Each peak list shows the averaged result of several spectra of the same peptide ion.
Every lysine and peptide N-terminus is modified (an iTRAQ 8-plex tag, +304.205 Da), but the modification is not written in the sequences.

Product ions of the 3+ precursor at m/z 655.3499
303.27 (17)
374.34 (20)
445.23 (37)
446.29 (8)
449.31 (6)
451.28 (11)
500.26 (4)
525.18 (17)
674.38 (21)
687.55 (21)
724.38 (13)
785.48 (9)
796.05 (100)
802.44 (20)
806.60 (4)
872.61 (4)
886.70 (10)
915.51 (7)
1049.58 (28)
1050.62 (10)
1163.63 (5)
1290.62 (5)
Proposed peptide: VDDLSSQLQTQAAQR (0.90)
Chemical formula: C74[13C]7H138N25[15N]O30
Monoisotopic mass: 1963.0277 Da
Cleavages seen: 6 of 14
Taxon: Arabidopsis thaliana
Stretches of unproven order: V1-Q7, T10-Q11, Q14-R15
Peak annotations:
mz,ion
796.05,b12++
445.23,y4
1049.58,b7
674.38,y6
687.55,b10-H2O++
802.44,y7
374.34,y3 or b4++
525.18,b7++
303.27,y2
886.70,b14-H2O++
1050.62,b7 isotope
785.48,y7-NH3
446.29,y4 isotope
915.51,y8
449.31,y8-H2O++
1290.62,b9
806.60,a5

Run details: The material is from Arabidopsis thaliana. Dissociation method: CID. MS2 resolution: low (0.5 m/z tolerance).